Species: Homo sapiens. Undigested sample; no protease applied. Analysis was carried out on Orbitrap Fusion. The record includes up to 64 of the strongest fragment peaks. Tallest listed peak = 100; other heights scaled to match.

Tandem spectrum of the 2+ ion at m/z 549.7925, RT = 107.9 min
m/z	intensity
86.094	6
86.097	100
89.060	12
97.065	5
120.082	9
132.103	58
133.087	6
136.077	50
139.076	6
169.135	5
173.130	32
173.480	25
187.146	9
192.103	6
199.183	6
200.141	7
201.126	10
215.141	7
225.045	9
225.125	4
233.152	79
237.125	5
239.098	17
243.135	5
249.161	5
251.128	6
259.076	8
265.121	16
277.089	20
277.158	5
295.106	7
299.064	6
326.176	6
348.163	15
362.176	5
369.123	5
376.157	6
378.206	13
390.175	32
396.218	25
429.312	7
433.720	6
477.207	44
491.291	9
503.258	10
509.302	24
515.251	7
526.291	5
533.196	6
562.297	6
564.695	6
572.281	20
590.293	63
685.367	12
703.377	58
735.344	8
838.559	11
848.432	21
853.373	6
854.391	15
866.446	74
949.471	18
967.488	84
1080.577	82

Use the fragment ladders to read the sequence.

A precursor at m/z 549.7925 with charge 2+ means a neutral mass of 1097.570 Da.

Reading the y ions from the C-terminus, with water plus a proton (19.018) as the start:
y1 132.103: +113.085 = L/I
y2 233.152: +101.049 = T
y3 396.218: +163.066 = Y
y4 509.302: +113.084 = L/I
End of the y ladder to MH+: 589.28 = residues not identified by this step

Reading the b ions from the N-terminus, with a proton (1.007) as the start:
b2 201.126: +200.119 = a gap, perhaps L/I + S, or T + V
b3 348.163: +147.037 = M(+15.99)
b4 477.207: +129.044 = E
b5 590.293: +113.086 = L/I
b6 703.377: +113.084 = L/I
b7 866.446: +163.069 = Y
b8 967.488: +101.042 = T
Whole peptide (MH+, less water) minus the last b ion: 113.08 = L/I

These steps get as far as (200.119 Da)M(ox)ELLYTL, leaving the gaps open. Leu and Ile weigh the same, so both are written L.

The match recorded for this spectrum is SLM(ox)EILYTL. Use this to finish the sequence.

Gap 200.119 -> SL (200.116)
Its calculated mass is 1097.568 Da, and the precursor gives 1097.570.

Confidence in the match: 0.99
Peak labels: 132.103 (y(1)), 233.152 (y(2)), 396.218 (y(3)), 509.302 (y(4)), 201.126 (b(2)), 348.163 (b(3)), 477.207 (b(4)), 590.293 (b(5)), 703.377 (b(6)), 866.446 (b(7)), 967.488 (b(8)), 215.141 (y(2)-H2O), 378.206 (y(3)-H2O), 491.291 (y(4)-H2O), 526.291 (b(5)-CH4SO), 572.281 (b(5)-H2O), 685.367 (b(6)-H2O), 848.432 (b(7)-H2O), 949.471 (b(8)-H2O), 173.130 (a(2)), 562.297 (a(5)), 225.125 (int. EI-H2O), 237.125 (int. YT-CO), 243.135 (int. EI), 249.161 (int. LY-CO), 259.076 (int. M(ox)E-H2O), 265.121 (int. YT), 277.089 (int. M(ox)E), 277.158 (int. LY), 390.175 (int. LM(ox)E), 503.258 (int. LM(ox)EI), 86.097 (Imm-L/I), 136.077 (Imm-Y)